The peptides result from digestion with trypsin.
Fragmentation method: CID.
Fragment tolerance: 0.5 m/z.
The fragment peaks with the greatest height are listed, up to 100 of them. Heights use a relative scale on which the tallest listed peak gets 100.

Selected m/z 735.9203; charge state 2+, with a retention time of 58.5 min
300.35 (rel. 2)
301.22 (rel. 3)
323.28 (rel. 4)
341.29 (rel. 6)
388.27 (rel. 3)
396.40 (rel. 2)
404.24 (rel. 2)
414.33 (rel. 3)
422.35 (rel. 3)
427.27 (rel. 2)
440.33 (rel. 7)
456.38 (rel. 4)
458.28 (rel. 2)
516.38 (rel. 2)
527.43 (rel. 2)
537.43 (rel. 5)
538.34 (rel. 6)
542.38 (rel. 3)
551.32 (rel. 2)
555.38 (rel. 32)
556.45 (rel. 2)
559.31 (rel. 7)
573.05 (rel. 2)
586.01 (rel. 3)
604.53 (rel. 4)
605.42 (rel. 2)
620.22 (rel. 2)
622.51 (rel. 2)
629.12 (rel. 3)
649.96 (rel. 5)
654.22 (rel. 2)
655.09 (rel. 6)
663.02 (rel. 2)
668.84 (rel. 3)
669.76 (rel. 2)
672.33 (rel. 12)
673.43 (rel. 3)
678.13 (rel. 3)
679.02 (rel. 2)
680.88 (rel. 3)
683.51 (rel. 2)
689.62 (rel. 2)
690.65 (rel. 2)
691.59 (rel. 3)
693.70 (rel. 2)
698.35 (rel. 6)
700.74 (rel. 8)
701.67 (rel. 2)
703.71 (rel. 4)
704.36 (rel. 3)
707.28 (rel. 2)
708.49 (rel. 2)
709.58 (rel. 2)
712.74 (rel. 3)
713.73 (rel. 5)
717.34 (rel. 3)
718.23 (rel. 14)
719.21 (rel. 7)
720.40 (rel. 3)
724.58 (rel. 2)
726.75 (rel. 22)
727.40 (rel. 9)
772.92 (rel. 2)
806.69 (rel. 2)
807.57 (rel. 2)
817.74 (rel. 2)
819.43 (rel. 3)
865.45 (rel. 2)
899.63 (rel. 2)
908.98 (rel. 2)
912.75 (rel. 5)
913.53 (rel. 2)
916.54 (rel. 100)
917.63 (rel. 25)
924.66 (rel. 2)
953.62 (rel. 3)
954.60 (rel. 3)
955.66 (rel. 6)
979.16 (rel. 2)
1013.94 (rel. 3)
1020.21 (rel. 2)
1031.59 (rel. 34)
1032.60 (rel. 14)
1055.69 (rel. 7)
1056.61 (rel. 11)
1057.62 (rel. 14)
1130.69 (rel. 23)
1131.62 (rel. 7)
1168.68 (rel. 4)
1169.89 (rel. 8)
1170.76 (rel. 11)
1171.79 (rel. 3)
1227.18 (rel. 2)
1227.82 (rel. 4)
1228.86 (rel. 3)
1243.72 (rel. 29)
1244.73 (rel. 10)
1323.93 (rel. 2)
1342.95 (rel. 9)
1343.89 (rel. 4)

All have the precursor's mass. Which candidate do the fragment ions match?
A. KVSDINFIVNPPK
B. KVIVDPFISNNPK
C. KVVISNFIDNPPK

It's B: KVIVDPFISNNPK. b and y ions with a match: 9 for A, 18 for B and 14 for C.

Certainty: 0.99
Labelled peaks: b3-H2O = 323.28, b3 = 341.29, b4-H2O = 422.35, b4 = 440.33, a5 = 527.43, b5-H2O = 537.43, b5-NH3 = 538.34, y5-NH3 = 542.38, b5 = 555.38, b5 isotope = 556.45, y5 = 559.31, y6 = 672.33, y6 isotope = 673.43, precursor-H2O^2+ = 726.75, y7 = 819.43, y8 = 916.54, y8 isotope = 917.63, y9 = 1031.59, y9 isotope = 1032.60, y10 = 1130.69, y10 isotope = 1131.62, b11 = 1227.82, b11 isotope = 1228.86, y11 = 1243.72, y11 isotope = 1244.73, y12 = 1342.95, y12 isotope = 1343.89